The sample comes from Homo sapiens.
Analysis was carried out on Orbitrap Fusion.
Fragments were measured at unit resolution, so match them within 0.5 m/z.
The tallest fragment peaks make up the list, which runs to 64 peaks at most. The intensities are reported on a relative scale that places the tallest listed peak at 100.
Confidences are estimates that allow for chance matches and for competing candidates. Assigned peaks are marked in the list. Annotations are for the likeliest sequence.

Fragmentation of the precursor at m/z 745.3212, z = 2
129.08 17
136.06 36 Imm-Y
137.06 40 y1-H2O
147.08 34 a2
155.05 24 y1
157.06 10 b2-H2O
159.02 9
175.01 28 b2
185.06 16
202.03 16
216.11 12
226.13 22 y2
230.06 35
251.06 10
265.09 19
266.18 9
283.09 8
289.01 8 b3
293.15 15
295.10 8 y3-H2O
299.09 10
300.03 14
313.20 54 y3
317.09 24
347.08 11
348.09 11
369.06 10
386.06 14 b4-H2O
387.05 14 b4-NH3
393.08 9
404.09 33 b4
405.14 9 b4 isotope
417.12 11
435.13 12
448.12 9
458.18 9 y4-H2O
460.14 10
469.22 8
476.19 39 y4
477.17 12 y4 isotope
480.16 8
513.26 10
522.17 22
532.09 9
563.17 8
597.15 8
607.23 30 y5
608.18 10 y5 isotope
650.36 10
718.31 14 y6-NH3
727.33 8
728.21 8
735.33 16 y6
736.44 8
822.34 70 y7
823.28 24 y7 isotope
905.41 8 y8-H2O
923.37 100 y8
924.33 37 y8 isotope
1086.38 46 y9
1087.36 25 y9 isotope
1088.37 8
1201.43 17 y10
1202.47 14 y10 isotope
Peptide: SSNDYTSQMYSAK[+8.0142]
Match probability: 0.99
Modifications: a heavy SILAC label on K13; Formula: C55[13C]6H92N14[15N]2O25S; Error: -0.3 ppm; Intensity explained: 66%; Backbone bonds with an ion: 11 of 12; Source protein: Protein phosphatase EYA3 (EYA3, Q99504); Residues: 63-75; Taxon: Homo sapiens; Neutral mass: 1488.628 Da; Order not fixed by the main ion series: none